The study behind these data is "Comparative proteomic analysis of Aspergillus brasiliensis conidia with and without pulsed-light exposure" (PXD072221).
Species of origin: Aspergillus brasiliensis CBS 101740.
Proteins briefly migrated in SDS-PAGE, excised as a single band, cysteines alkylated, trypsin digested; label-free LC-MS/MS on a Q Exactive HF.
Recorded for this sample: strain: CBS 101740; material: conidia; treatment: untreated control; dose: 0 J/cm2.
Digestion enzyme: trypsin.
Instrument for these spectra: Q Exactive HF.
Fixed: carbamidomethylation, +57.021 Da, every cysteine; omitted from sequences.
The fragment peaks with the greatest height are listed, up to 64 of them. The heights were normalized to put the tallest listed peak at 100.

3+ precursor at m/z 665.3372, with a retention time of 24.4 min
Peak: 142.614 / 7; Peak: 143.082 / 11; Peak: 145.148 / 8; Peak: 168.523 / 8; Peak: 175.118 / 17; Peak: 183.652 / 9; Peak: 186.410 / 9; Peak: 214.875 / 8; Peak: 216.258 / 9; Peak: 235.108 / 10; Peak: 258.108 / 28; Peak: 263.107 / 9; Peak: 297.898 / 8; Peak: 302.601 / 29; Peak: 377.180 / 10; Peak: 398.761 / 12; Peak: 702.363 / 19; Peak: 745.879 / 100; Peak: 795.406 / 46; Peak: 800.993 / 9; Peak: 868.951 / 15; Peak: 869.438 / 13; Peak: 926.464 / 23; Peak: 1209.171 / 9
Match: AADFVSAGSGETREEALKR
Estimated confidence: 90%
Modified residues: none
Monoisotopic mass: 1992.9865 Da
Share of listed intensity explained: 61%
Species: Aspergillus brasiliensis
Neutral mass: 1992.990 Da
Order not fixed by the main ion series: A7-K18
Fragment matches:
b2 143.082
y1 175.118
b3 258.108
y13^2+ 702.363
y14^2+ 745.879
y15^2+ 795.406
y16^2+ 868.951
y17^2+ 926.464